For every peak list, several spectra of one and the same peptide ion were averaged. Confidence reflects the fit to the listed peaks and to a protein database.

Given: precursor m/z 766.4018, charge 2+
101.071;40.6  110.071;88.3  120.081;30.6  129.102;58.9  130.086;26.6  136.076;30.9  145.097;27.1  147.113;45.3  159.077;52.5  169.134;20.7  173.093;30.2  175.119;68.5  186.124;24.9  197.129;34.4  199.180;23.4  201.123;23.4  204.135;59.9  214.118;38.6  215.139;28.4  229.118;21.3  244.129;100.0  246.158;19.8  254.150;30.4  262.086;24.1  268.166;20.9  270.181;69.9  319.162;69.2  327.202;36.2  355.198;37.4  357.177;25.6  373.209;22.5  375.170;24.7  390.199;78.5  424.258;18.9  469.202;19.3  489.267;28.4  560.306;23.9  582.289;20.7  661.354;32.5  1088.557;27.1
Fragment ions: y1 +K (147.11); y2 +G (204.14); y3 +N[Deamidated] (319.16); y4 +A (390.20); y5 +V (489.27); y6 +A (560.31); y7 +T (661.35); y12 (1088.56); b2 +TG (159.08); b4 +LT (373.21); y1-18 (129.10); y1-17 (130.09); y2-18 (186.12); b3-18 (254.15); b4-18 (355.20); AVAN[Deamidated] internal (357.18)
Matches: {"TGLTAGGEALTAVAN[Deamidated]GK": "almost certain"}
Modified residues: deamidation on N15 | Formula: C64H110N18O25 | Share of listed intensity explained: 43% | Cleavages seen: 10 of 16 | Protein: Flagellin (fliC, P04949) | Protein positions: 390-406 | Organism: Escherichia coli | Order not fixed by the main ion series: T1-G2, L3-T4, G6-L10

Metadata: Sample organism: Escherichia coli. Acquired with HCD fragmentation.